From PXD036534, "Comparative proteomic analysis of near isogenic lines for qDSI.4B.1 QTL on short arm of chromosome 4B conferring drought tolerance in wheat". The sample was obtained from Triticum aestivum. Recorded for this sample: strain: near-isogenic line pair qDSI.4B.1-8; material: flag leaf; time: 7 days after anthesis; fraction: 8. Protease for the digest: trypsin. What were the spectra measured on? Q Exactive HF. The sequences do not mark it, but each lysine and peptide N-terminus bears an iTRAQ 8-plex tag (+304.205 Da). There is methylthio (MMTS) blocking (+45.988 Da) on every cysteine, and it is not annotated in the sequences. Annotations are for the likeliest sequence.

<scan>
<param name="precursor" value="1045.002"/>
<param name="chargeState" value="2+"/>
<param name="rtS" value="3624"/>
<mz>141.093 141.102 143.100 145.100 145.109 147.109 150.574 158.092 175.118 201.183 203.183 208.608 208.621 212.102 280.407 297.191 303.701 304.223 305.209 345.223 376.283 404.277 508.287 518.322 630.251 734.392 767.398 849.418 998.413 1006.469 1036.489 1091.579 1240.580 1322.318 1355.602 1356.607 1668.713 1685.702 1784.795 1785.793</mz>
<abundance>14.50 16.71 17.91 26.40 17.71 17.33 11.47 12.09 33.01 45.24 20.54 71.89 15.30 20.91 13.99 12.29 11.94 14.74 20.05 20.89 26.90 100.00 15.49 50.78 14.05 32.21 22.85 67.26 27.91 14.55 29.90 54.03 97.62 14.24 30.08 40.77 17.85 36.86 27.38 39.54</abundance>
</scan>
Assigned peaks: y1+ (175.118), y3+ (345.223), y4+ (508.287), y7+ (767.398), y10+ (1091.579), y11+ (1240.580), y12+ (1355.602), y15+ (1685.702), b1+ (404.277), b2+ (518.322), b4+ (734.392), b5+ (849.418), b6+ (998.413), y1-NH3+ (158.092), y15-NH3+ (1668.713), b14-NH3+ (1784.795), a1+ (376.283), parent-NH3++ (1036.489), internal-PN (212.102), intact tag (305.209), y12+ isotope (1356.607), b14-NH3+ isotope (1785.793)
Top candidate: VNTDDCPNIASTYGIR
Conf.: 99%
PTMs: only the fixed ones | Elemental formula: C80[13C]7H141N24[15N]O30S2 | Calculated mass: 2087.9923 Da | Share of listed intensity explained: 69% | Bond coverage: 9 of 15 | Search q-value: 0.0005